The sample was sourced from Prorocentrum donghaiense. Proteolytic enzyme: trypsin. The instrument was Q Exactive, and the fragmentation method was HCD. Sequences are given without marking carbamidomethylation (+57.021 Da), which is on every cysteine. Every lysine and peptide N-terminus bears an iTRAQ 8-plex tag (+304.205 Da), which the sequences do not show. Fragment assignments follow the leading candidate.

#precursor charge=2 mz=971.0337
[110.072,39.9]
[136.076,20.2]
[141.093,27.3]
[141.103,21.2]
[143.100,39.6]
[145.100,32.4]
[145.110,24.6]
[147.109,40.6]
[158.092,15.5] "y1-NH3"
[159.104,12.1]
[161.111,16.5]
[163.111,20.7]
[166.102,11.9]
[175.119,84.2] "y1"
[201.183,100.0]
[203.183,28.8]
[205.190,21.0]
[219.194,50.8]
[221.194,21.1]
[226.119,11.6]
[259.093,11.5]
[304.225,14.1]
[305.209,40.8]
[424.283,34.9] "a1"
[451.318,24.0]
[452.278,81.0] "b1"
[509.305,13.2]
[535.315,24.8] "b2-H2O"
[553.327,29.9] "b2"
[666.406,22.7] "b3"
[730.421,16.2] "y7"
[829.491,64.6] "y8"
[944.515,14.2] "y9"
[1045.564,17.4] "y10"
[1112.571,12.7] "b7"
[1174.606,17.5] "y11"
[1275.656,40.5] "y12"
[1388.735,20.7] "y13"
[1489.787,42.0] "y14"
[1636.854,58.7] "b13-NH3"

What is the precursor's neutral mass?
Multiplying (m/z − 1.00728) by 2 gives a neutral mass of 1940.053 Da.

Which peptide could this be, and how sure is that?
FTLTETDVSVANALR
Assignment confidence: firm

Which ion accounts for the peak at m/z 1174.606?
m/z 1174.606, ion y11, the last 11 residues (ETDVSVANALR), charge 1+.